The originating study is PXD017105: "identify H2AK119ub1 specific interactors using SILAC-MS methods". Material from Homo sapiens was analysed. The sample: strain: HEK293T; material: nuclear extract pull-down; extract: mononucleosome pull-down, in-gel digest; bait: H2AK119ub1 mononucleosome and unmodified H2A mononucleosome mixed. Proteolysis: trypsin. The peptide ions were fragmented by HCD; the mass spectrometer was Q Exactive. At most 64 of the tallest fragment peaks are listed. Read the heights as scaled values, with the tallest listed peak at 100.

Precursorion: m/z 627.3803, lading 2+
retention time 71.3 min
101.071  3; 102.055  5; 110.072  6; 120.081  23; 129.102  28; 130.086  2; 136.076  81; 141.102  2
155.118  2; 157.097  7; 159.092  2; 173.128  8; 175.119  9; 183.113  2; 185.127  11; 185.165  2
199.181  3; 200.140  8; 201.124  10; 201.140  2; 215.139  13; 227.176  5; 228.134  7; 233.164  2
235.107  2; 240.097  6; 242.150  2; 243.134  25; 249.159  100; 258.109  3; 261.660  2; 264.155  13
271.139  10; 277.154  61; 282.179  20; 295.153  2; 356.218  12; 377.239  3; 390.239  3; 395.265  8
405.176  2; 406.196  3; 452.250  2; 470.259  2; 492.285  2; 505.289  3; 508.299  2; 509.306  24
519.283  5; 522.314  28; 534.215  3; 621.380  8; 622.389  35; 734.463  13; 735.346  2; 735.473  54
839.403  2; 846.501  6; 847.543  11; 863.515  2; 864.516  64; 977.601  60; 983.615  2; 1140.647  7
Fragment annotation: 102.055 -> immonium E | 136.076 -> immonium Y | 185.127 -> y(1)+ | 199.181 -> internal-LL-CO | 200.140 -> internal-LN-CO | 201.140 -> internal-LN-CO isotope | 215.139 -> internal-IE-CO | 227.176 -> internal-LL | 228.134 -> internal-LN | 243.134 -> internal-IE | 249.159 -> a(2)+ | 277.154 -> b(2)+ | 282.179 -> y(2)+ | 356.218 -> internal-IEL | 390.239 -> b(3)+ | 395.265 -> y(3)+ | 406.196 -> internal-YIE | 470.259 -> internal-ELLN | 492.285 -> y(4)-NH3+ | 509.306 -> y(4)+ | 519.283 -> b(4)+ | 622.389 -> y(5)+ | 735.473 -> y(6)+ | 846.501 -> y(7)-H2O+ | 864.516 -> y(7)+ | 977.601 -> y(8)+
Call: LYIELLNLPR(+10)
Posterior probability: 0.99
Monoisotopic mass: 1252.7419 Da
Matched intensity: 72%
Bonds covered: 8 of 9
From protein: DNA ligase 4 (LIG4, P49917)
Protein positions: 92-101
Precursor neutral mass: 1252.746 Da
Order not shown by the fragments: L1-Y2